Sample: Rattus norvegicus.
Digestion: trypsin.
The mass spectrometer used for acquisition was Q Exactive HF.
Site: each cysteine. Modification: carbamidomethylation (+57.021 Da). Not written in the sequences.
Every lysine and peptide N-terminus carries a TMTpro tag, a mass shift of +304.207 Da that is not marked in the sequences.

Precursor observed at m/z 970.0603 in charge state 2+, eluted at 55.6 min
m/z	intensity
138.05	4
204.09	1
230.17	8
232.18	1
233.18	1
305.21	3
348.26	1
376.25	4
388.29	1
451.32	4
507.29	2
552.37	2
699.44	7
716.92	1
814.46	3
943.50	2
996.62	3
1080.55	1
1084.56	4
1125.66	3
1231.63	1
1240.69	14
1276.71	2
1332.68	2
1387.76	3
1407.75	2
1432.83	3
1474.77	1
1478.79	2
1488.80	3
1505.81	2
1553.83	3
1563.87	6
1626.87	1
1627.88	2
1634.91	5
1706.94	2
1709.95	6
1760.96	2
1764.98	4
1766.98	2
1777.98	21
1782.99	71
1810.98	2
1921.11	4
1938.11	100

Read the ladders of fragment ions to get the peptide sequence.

A precursor at m/z 970.0603 with charge 2+ means a neutral mass of 1938.106 Da.

We read the y series from the C-terminus, starting from water plus a proton (19.018):
y1 451.32: +432.30 = K(+304.21)
y2 552.37: +101.05 = T
y3 699.44: +147.07 = F
y4 814.46: +115.02 = D
y5 943.50: +129.04 = E
y7 1432.83: +489.33 = tentatively G + K(+304.21), order unknown
y8 1563.87: +131.04 = M
End of the y ladder to MH+: 375.24 = A with the terminal +304.21

b series read N-terminus first; origin at a proton (1.007):
b1 376.25: +375.24 = A with the terminal +304.21
b2 507.29: +131.04 = M
b4 996.62: +489.33 = tentatively G + K(+304.21), order unknown
b5 1125.66: +129.04 = E
b6 1240.69: +115.03 = D
b7 1387.76: +147.07 = F
b8 1488.80: +101.04 = T
Beyond the last b ion, up to the whole peptide (MH+, less water): 432.30 = K(+304.21)

From these steps alone: AM{489.33}EDFTK.

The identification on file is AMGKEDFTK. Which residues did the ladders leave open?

489.33 Da is GK[+304.2071], whose residues add up to 489.324.
Whole peptide: calculated 1938.107 Da, measured 1938.106.

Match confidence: 0.99
Assignments:
305.21,intact tag
348.26,a1
376.25,b1
451.32,y1
507.29,b2
552.37,y2
699.44,y3
716.92,y7++
814.46,y4
943.50,y5
996.62,b4
1125.66,b5
1240.69,b6
1387.76,b7
1432.83,y7
1488.80,b8
1563.87,y8